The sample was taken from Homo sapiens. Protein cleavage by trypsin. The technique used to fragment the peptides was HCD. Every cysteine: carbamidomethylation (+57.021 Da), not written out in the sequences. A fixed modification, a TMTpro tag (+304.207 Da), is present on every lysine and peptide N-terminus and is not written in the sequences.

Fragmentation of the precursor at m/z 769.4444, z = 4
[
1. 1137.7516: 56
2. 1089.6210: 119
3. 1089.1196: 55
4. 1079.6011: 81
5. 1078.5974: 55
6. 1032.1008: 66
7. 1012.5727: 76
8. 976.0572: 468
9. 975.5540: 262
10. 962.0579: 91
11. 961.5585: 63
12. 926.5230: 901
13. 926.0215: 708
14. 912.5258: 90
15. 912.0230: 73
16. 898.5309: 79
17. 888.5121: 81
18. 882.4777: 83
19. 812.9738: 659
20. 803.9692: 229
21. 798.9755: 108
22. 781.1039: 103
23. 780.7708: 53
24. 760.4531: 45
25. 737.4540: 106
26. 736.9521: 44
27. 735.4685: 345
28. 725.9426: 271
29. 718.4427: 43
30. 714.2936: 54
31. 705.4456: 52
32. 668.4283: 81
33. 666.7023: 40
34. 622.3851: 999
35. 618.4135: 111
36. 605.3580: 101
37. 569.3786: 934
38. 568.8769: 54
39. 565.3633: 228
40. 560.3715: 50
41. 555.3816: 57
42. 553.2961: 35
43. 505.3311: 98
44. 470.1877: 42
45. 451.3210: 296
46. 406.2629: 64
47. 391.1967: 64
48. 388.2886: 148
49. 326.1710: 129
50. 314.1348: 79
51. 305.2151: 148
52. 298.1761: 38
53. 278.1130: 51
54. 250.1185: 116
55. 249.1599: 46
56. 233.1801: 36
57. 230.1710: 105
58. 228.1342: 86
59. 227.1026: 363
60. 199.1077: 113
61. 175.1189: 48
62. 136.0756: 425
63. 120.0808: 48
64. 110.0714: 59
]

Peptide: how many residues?
20 residues.

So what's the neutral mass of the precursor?
Applying (m/z − 1.00728) × 4 yields 3073.748 Da.

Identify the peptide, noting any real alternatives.
TVLSKPTDSSPEVINYLGNK (high)

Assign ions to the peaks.
y1 +K (451.3210) | y2 +N (565.3633) | y3 +G (622.3851) | y4 +L (735.4685) | y5 +Y (898.5309) | y6 +N (1012.5727) | b1 +T (406.2629) | b2 +V (505.3311) | b3 +L (618.4135) | b4 +S (705.4456) | b5 +K (1137.7516) | b5^2 (569.3786) | b7^2 +PT (668.4283) | b8^2 +D (725.9426) | b10^2 +SS (812.9738) | b12^2 +PE (926.0215) | b13^2 +V (975.5540) | b14^2 +I (1032.1008) | b15^2 +N (1089.1196) | y3-17 (605.3580) | y4-17 (718.4427) | b5-18^2 (560.3715) | b9-18^2 (760.4531) | b10-18^2 (803.9692) | int(PT) (199.1077) | int(PE) (227.1026) | int(IN) (228.1342) | int(NY-28) (250.1185) | int(NY) (278.1130) | int(PTD) (314.1348) | int(PEV) (326.1710) | int(INY) (391.1967) | int(PEVIN) (553.2961) | Imm-Y (136.0756) | tag ion (305.2151) | b12^2 isotope (926.5230) | b13^2 isotope (976.0572) | b15^2 isotope (1089.6210)